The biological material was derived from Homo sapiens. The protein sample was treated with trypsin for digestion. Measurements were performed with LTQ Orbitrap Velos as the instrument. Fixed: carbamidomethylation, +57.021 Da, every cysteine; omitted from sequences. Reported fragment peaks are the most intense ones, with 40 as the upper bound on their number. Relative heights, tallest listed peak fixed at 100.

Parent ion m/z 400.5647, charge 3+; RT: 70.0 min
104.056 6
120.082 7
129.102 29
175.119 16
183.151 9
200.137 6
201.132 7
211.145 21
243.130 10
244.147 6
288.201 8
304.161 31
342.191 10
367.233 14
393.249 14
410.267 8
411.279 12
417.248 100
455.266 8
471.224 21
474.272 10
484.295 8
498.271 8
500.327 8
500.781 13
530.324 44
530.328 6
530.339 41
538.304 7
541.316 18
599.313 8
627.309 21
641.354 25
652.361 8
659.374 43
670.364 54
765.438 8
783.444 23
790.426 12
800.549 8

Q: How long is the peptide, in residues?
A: Length: 10 residues.

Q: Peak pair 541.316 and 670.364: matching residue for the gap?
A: The step is 129.048; glutamate (E) has residue mass 129.043 and matches it.

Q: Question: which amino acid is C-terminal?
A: Arginine (R)

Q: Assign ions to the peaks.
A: 175.119 (y1); 183.151 (PL-CO internal); 200.137 (b2); 211.145 (PL internal); 304.161 (y2); 393.249 (b4-NH3); 417.248 (y3); 500.781 (y8++); 530.328 (y4); 541.316 (b5); 641.354 (y5-H2O); 652.361 (b6-H2O); 659.374 (y5); 670.364 (b6); 765.438 (b7-H2O); 783.444 (b7); 790.426 (y6)

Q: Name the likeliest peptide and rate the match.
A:
1. AKPLMELIER (high)

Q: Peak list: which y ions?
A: y1, y2, y3, y4, y5, y6 and y8.

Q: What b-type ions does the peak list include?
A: b2, b5, b6 and b7.

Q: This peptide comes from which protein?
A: Endothelin-converting enzyme 1 (ECE1, P42892), residues 196 to 205.